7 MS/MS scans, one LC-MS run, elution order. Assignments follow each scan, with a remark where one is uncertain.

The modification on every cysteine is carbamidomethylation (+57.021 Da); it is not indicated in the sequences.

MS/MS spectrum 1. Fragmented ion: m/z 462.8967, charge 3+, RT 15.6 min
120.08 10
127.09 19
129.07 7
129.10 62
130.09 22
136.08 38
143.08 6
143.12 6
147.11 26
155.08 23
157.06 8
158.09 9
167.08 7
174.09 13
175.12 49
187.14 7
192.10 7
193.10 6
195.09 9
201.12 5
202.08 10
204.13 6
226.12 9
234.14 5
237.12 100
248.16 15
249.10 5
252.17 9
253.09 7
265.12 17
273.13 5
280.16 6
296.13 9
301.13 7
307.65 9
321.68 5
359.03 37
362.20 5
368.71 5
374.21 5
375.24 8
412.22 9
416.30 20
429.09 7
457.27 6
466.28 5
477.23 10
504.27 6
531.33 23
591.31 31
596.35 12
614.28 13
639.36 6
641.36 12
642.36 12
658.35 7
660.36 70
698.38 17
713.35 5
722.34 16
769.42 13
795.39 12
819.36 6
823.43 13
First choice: TGHYTLVHDNTK with an M+1 precursor
How sure: 98%
Peak identities:
mz,ion
129.10,y1-H2O
130.09,y1-NH3
136.08,immonium Y
147.11,y1
248.16,y2
296.13,b3
307.65,y5(2+)
362.20,y3
477.23,y4
614.28,y5
713.35,y6

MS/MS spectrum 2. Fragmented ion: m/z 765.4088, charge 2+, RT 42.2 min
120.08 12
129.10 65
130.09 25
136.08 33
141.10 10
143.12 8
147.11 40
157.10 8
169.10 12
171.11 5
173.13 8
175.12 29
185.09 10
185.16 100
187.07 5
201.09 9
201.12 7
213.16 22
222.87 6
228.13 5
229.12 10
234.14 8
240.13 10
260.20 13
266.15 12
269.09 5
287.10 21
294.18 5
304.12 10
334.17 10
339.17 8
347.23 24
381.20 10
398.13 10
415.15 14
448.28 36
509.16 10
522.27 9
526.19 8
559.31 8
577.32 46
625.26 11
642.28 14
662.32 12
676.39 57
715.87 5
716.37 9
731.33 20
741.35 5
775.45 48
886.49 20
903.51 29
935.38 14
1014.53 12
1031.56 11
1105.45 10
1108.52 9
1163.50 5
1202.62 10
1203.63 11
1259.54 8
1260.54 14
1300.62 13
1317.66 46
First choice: VLN(+0.98)GNQQVVETSLK
How sure: 80%
Competing matches: VLNGN(+0.98)QQVVETSLK, probability 20%
Peak identities for the leading candidate:
mz,ion
129.10,y1-H2O
130.09,y1-NH3
147.11,y1
173.13,SL-CO internal
185.16,a2
201.12,SL internal
213.16,b2
228.13,QV internal
229.12,LN(+0.98) internal
260.20,y2
287.10,N(+0.98)GN internal
347.23,y3
415.15,N(+0.98)GNQ internal
448.28,y4
559.31,y5-H2O
577.32,y5
676.39,y6
715.87,y13(2+)
775.45,y7
886.49,y8-NH3
903.51,y8
1014.53,y9-NH3
1031.56,y9
1202.62,y11
1203.63,y11+i
1300.62,y12-NH3
1317.66,y12

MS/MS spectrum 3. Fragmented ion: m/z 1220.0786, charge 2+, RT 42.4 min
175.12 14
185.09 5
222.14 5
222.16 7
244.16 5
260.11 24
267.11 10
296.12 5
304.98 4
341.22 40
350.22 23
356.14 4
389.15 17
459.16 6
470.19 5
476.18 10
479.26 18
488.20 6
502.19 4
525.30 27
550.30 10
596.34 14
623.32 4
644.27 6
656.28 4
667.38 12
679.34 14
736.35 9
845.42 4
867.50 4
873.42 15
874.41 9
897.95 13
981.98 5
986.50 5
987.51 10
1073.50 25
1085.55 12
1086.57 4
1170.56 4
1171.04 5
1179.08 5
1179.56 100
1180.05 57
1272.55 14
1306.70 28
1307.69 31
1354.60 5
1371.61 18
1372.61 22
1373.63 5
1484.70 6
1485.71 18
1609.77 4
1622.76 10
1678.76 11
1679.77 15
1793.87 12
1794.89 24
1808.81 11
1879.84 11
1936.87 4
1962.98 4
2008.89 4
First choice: MQESPAPSSSEPAEAATVAAPSPPK with an M+2 precursor
How sure: 90%
Peak identities:
mz,ion
244.16,y2
260.11,b2
341.22,y3
389.15,b3
459.16,b4-NH3
476.18,b4
488.20,PSSSE internal
525.30,y5
596.34,y6
644.27,b6
667.38,y7
867.50,y9
1306.70,y14
1793.87,y19
1794.89,y19+i

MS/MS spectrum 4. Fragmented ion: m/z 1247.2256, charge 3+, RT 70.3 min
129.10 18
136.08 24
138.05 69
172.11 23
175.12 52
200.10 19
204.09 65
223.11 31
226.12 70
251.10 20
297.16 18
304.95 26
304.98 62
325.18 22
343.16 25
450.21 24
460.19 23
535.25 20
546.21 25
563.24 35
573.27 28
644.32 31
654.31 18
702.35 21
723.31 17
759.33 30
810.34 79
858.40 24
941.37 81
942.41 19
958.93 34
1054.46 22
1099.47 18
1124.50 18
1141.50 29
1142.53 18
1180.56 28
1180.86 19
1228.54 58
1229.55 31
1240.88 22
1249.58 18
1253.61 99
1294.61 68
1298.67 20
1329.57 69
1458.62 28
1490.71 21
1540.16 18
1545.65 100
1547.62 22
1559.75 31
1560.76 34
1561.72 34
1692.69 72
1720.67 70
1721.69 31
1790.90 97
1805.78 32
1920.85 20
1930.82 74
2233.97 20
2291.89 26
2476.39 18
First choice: QAPQVHVDHEVAHGPESDLFSETSSIMSGSEMSGR with an M+1 precursor
How sure: 98%
Peak identities:
mz,ion
172.11,a2
175.12,y1
200.10,b2
226.12,PQ internal
297.16,b3
450.21,y4
644.32,b6-NH3
723.31,y7
810.34,y8
858.40,b8-NH3
941.37,y9
958.93,b18-NH3(2+)
1054.46,y10
1124.50,b10-NH3
1141.50,y11
1228.54,y12
1240.88,precursor-H2O(3+)
1294.61,b12-NH3
1329.57,y13
1458.62,y14
1545.65,y15
1805.78,y17
1920.85,y18
2233.97,y21

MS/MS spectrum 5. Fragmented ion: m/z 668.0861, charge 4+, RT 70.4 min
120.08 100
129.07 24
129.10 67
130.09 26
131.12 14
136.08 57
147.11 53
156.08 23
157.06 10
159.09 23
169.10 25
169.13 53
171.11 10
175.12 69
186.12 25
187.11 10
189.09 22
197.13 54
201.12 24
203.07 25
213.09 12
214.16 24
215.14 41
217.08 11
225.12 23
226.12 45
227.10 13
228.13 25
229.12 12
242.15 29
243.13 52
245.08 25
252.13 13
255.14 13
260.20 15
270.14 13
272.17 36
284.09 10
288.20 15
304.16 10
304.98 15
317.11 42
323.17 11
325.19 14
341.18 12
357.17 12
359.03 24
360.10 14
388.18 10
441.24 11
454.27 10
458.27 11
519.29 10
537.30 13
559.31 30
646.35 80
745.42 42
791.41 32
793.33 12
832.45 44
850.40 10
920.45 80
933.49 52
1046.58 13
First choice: GAPVPATALEEDDEVQITSVSTSVPR with an M+1 precursor
How sure: 99%
Peak identities:
mz,ion
129.07,b2
175.12,y1
186.12,y3(2+)
226.12,b3
252.13,PAT-H2O internal
255.14,y2-NH3
270.14,PAT internal
272.17,y2
325.19,b4
341.18,PATA internal
357.17,EVQ internal
360.10,EDD internal
458.27,y4
537.30,PVPATA internal
559.31,y5
646.35,y6
745.42,y7
832.45,y8
933.49,y9
1046.58,y10

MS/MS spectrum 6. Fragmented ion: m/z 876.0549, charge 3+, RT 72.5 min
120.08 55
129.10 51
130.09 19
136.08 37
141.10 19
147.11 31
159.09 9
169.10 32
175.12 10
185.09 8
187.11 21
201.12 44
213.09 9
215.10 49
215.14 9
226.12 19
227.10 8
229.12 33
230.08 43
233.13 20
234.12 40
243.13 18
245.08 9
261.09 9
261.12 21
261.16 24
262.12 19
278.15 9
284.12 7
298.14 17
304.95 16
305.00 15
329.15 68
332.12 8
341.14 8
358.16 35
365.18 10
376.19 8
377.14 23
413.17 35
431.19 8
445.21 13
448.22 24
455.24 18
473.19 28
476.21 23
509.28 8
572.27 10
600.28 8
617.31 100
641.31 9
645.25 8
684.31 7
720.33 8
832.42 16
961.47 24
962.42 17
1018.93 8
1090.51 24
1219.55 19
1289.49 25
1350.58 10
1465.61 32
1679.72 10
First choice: VDNFLDLEDVDMEEESKPQMNK with an M+1 precursor
How sure: 99%
Peak identities:
mz,ion
120.08,immonium F
129.10,y1-H2O
130.09,y1-NH3
147.11,y1
187.11,a2
215.10,b2
261.16,y2
329.15,b3
376.19,FLD internal
377.14,DNF internal
448.22,a4
473.19,DLED internal
476.21,b4
572.27,b5-NH3
600.28,y5-NH3
617.31,y5
832.42,y7
961.47,y8
1018.93,y17(2+)
1090.51,y9
1219.55,y10
1350.58,y11
1465.61,y12
1679.72,y14

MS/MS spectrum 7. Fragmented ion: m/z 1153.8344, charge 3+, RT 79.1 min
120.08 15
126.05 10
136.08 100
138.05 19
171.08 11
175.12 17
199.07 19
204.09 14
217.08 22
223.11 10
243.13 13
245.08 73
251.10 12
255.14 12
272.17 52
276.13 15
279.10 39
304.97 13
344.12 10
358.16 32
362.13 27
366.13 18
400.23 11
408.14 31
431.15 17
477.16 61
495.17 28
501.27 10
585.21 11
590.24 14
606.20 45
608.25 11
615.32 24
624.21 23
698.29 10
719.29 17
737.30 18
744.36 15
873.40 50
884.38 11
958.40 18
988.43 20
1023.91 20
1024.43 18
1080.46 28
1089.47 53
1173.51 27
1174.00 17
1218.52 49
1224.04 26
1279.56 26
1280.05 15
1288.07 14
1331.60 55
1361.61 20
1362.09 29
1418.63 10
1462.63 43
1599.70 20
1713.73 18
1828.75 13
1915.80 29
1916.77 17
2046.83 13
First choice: ESYDELFQTSVLMSDNHMLETDEENTQPR with an M+1 precursor
How sure: 99%
Peak identities:
mz,ion
120.08,immonium F
136.08,immonium Y
175.12,y1
199.07,b2-H2O
217.08,b2
223.11,SY-CO internal
243.13,EL internal
245.08,DE internal
251.10,SY internal
255.14,y2-NH3
272.17,y2
276.13,FQ internal
279.10,YD internal
358.16,DEL internal
362.13,b3-H2O
366.13,SYD internal
400.23,y3
408.14,YDE internal
477.16,b4-H2O
495.17,b4
501.27,y4
606.20,b5-H2O
615.32,y5
624.21,b5
719.29,b6-H2O
737.30,b6
744.36,y6
873.40,y7
884.38,b7
958.40,y16(2+)
988.43,y8
1023.91,y17(2+)
1080.46,y18(2+)
1089.47,y9
1173.51,y20(2+)
1218.52,y10
1224.04,y21(2+)
1279.56,y22-NH3(2+)
1288.07,y22(2+)
1331.60,y11
1361.61,y23(2+)
1462.63,y12
1599.70,y13
1713.73,y14
1828.75,y15
1915.80,y16
2046.83,y17

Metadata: Material from Mus musculus was analysed. Experimental condition: material: male germ cells; fraction: fraction 1. Enzyme used for proteolysis: trypsin. Note that the data were acquired on Q Exactive HF with HCD fragmentation.